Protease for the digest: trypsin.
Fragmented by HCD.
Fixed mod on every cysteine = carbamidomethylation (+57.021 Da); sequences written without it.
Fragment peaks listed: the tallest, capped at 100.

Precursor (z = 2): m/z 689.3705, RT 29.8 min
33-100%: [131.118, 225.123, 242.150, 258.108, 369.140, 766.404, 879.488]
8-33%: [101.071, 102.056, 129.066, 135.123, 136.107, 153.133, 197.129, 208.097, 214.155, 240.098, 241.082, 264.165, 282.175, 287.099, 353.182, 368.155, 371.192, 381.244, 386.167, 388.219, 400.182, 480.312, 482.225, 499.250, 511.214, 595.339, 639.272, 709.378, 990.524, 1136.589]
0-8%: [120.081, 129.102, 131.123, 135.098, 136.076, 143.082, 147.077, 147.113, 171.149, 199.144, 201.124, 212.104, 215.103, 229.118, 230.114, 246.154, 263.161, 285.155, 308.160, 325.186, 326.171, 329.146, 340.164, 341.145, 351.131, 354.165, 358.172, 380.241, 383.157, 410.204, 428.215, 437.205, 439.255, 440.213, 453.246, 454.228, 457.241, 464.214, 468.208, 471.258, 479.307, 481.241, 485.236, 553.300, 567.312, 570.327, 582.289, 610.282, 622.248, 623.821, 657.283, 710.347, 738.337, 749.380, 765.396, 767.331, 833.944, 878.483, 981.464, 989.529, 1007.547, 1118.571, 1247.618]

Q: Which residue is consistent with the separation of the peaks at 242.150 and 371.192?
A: Measured gap 129.042 versus residue mass 129.043: a match to glutamate (E).

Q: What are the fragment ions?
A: 153.133 y1; 282.175 y2; 381.244 y3; 480.312 y4; 595.339 y5; 709.378 y6; 766.404 y7; 879.488 y8; 1007.547 y9; 1136.589 y10; 242.150 b2; 371.192 b3; 499.250 b4; 135.123 y1-H2O; 136.107 y1-NH3; 264.165 y2-H2O; 749.380 y7-NH3; 989.529 y9-H2O; 990.524 y9-NH3; 1118.571 y10-H2O; 1247.618 y11-NH3; 623.821 y11-H2O 2+; 225.123 b2-NH3; 353.182 b3-H2O; 354.165 b3-NH3; 481.241 b4-H2O; 482.225 b4-NH3; 765.396 b7-H2O; 214.155 a2; 471.258 a4; 171.149 int VV-CO; 199.144 int VV; 201.124 int VE-CO; 215.103 int DV; 229.118 int VE; 230.114 int QE-CO; 240.098 int QE-H2O; 258.108 int QE; 285.155 int LGN; 287.099 int GND; 329.146 int NDV; 368.155 int QEQ-H2O; 386.167 int QEQ; 400.182 int LGND; 428.215 int EQLG; 101.071 Q immonium; 102.056 E immonium

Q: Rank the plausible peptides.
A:
1. LQEQLGNDVVEK[+6.0201] (0.99)